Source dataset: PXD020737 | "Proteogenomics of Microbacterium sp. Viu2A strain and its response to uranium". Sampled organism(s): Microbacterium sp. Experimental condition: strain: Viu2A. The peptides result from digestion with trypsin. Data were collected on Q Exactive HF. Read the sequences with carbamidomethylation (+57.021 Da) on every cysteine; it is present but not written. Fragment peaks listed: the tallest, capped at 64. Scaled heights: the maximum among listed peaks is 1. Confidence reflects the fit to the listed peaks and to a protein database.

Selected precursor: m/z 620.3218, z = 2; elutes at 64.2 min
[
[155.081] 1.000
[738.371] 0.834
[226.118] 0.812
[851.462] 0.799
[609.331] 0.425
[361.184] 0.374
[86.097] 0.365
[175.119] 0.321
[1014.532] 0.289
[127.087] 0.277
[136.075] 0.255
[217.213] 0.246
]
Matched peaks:
* 175.12 = y1 +R
* 609.33 = y5
* 738.37 = y6 +E
* 851.46 = y7 +I
* 1014.53 = y8 +Y
* 155.08 = b2 +GP
* 226.12 = b3 +A
* 361.18 = y6-NH3 2+
* 127.09 = a2
* 86.10 = imm L/I
* 136.08 = imm Y
ID: GPAYIEAVTYR, 0.99
Modified residues: none
Chemical formula: C57H86N14O17
Matched intensity: 96%
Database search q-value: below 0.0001
Residues the ladder does not order: G1-P2, A7-Y10